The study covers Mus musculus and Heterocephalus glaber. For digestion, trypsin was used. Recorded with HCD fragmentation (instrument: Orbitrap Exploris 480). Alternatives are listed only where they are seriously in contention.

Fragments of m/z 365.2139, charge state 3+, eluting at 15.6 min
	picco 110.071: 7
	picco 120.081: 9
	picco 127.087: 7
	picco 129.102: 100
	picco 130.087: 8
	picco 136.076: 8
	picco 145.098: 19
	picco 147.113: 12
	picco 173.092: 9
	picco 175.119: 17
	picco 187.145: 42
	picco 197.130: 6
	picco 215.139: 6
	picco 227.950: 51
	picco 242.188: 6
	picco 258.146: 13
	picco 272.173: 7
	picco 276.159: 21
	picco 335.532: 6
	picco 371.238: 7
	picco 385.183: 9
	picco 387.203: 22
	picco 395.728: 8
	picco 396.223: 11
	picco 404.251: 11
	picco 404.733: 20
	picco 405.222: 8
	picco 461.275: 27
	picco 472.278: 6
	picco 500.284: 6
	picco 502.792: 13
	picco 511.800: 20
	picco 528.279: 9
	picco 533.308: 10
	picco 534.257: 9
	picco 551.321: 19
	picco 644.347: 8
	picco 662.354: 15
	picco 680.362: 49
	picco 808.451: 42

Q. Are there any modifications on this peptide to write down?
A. Nope.

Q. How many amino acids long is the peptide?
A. Length: 9 residues.

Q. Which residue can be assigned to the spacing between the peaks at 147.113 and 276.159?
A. A residue mass of 129.043, that of glutamate (E), matches the observed gap of 129.046.

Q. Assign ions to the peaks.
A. 147.113: y(1) +K; 276.159: y(2) +E; 404.251: y(3) +K; 551.321: y(4) +F; 680.362: y(5) +E; 808.451: y(6) +K; 404.733: y(6)^2+; 461.275: y(7)^2+ +L; 511.800: y(8)^2+ +T; 173.092: b(2) +AT; 129.102: y(1)-18; 130.087: y(1)-17; 258.146: y(2)-18; 533.308: y(4)-18; 662.354: y(5)-18; 395.728: y(6)-18^2+; 396.223: y(6)-17^2+; 502.792: y(8)-18^2+; 145.098: a(2); 187.145: int TL-28; 197.130: int TL-18; 215.139: int TL; 242.188: int LK; 472.278: int TLKE; 534.257: int EFKE; 120.081: F immonium

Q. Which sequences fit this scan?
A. ATLKEFKEK (prob. 99%)

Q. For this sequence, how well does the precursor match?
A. The deviation from the calculated m/z of 365.2132 is +1.8 ppm.

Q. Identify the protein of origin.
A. Serine hydroxymethyltransferase, cytosolic (Shmt1, P50431, Mus musculus), residues 437 to 445 (shared; other genes: 1).